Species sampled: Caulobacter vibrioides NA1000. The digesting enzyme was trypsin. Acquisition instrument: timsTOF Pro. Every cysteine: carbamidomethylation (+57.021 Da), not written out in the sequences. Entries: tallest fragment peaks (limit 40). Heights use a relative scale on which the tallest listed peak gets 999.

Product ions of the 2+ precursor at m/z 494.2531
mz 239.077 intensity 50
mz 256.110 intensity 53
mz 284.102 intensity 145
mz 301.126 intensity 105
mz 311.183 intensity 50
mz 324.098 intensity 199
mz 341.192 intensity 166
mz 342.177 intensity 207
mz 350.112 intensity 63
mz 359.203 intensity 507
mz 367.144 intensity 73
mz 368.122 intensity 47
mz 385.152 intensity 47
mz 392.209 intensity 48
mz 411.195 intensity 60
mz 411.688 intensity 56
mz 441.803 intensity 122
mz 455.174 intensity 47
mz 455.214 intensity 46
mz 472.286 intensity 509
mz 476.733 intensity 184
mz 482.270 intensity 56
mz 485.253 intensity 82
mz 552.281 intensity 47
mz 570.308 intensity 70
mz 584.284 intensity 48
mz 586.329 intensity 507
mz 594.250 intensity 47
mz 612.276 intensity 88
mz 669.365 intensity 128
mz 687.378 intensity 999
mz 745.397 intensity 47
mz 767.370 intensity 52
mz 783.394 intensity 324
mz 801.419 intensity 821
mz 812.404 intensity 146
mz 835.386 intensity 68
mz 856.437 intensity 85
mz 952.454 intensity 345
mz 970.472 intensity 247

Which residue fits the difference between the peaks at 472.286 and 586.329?
gap=114.043; residue=asparagine (N); residue mass=114.043

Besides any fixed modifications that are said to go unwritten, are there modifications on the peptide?
The answer is no.

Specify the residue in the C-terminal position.
Arginine [R].

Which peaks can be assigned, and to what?
359.203: y3, 472.286: y4, 586.329: y5, 687.378: y6, 801.419: y7, 301.126: b2, 341.192: y3-H2O, 342.177: y3-NH3, 669.365: y6-H2O, 392.209: y7-H2O²⁺, 284.102: b2-NH3, 385.152: b3-NH3, 612.276: b5-NH3

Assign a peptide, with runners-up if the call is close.
1. WNTNLPSR: 99%